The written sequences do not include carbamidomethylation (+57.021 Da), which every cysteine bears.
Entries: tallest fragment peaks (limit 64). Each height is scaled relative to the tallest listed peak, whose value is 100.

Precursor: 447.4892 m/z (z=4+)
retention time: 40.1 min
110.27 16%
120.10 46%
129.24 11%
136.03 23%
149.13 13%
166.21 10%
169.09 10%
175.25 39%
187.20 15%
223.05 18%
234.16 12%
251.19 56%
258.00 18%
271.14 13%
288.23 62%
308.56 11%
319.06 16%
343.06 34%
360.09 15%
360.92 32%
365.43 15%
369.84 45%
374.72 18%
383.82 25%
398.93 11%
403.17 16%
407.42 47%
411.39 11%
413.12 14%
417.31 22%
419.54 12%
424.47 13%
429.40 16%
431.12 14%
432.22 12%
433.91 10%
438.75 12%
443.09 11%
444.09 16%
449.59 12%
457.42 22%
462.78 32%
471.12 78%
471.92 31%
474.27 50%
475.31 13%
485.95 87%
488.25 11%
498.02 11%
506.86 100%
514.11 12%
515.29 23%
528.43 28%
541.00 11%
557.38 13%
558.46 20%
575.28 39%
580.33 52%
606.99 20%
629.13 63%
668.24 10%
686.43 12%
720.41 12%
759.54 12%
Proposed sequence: LHLHGAHFGIETGELR
Est. probability: 99%
Calculated monoisotopic mass: 1785.9275 Da | Precursor mass error: +0.1 ppm | Explained intensity: 31% | Backbone bonds with an ion: 9 of 15
Fragment ions:
485.95: b9++
288.23: y2+
251.19: b2+
474.27: y4+
120.10: immonium F
575.28: y5+
175.25: y1+
383.82: b7++
457.42: b8++
417.31: y3+
475.31: y4+ iso1
557.38: y5-H2O+
443.09: parent-H2O++++

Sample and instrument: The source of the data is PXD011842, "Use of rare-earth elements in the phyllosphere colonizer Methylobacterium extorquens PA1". Organism(s): Methylorubrum extorquens PA1. Enzyme: trypsin. The instrument was Orbitrap Fusion, and the fragmentation method was HCD. Expect fragment mass errors of up to 0.5 m/z.